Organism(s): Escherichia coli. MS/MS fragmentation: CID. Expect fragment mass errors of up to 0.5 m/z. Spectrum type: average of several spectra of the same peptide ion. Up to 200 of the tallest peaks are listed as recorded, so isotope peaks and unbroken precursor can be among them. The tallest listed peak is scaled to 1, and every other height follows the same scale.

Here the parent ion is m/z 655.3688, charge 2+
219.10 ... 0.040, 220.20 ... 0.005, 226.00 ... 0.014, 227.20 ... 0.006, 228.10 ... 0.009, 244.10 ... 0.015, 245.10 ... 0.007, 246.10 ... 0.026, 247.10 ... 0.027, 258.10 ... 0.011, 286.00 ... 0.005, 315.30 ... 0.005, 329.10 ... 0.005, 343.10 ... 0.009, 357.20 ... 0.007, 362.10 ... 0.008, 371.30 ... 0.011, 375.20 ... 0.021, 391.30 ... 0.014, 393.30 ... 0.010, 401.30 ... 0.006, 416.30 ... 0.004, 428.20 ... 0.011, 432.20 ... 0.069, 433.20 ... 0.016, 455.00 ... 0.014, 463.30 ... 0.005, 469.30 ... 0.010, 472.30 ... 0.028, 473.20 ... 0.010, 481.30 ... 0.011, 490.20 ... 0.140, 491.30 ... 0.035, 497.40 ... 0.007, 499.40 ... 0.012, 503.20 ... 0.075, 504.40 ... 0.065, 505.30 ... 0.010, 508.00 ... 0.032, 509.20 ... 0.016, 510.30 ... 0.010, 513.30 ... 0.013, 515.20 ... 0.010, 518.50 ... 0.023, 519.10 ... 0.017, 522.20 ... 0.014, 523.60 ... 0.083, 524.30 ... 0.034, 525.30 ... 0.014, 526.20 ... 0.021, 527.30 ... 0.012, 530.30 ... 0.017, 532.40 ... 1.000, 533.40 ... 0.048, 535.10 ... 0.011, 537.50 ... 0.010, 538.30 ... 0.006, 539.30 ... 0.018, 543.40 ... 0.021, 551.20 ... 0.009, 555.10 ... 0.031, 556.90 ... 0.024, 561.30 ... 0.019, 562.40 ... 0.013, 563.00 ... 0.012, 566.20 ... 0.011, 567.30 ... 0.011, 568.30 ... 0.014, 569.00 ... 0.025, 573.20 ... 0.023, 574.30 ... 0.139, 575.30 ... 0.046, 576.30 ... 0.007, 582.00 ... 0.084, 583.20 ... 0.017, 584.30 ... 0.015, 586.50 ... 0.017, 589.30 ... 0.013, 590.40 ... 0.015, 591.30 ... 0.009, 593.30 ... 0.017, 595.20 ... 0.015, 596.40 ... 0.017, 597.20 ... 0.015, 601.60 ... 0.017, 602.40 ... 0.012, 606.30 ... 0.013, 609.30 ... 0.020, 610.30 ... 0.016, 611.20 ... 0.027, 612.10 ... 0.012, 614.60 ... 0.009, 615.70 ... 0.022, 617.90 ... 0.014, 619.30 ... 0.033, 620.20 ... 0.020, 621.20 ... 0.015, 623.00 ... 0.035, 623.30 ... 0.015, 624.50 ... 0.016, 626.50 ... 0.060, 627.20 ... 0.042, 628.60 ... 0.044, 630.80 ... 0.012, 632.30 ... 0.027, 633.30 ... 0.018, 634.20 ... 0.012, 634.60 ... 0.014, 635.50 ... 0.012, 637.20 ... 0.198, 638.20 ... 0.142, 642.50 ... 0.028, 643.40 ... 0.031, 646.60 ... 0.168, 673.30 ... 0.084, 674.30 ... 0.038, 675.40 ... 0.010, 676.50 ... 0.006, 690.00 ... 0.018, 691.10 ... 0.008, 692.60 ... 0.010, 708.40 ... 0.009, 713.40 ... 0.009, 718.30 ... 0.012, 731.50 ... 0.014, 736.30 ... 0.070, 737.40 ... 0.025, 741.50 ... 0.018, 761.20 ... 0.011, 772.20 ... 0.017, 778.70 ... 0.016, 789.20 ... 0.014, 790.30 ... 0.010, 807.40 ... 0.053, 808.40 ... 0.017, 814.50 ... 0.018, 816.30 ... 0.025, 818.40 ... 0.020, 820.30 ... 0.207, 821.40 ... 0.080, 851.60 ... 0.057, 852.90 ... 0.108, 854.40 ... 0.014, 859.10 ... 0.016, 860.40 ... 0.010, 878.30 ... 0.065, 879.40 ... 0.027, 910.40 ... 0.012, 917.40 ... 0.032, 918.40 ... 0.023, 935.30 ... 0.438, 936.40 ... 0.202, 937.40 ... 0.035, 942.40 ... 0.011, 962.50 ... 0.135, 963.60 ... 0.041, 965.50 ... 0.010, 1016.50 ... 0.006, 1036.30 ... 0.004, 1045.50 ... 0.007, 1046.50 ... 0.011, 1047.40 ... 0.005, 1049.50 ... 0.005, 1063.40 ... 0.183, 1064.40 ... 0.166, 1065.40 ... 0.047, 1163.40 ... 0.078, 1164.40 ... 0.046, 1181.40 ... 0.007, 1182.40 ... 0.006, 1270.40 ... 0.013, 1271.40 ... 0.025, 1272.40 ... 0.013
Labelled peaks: 219.10 -> a2, 246.10 -> y2, 247.10 -> b2, 375.20 -> b3, 432.20 -> y3, 433.20 -> y3+i, 490.20 -> b4, 491.30 -> b4+i, 503.20 -> y4, 532.40 -> y9²⁺, 574.30 -> y5, 575.30 -> y5+i, 582.00 -> y10²⁺, 619.30 -> b5-H2O, 637.20 -> b5, 673.30 -> y6, 674.30 -> y6+i, 736.30 -> b6, 737.40 -> b6+i, 807.40 -> b7, 808.40 -> b7+i, 820.30 -> y7, 821.40 -> y7+i, 878.30 -> b8, 879.40 -> b8+i, 917.40 -> y8-H2O, 935.30 -> y8, 936.40 -> y8+i, 1063.40 -> y9, 1163.40 -> b10, 1164.40 -> b10+i
Match: FVKDFVAAWVK (99%)
Elemental formula: C66H96N14O14; Share of listed intensity explained: 54%; Bonds covered: 10 of 10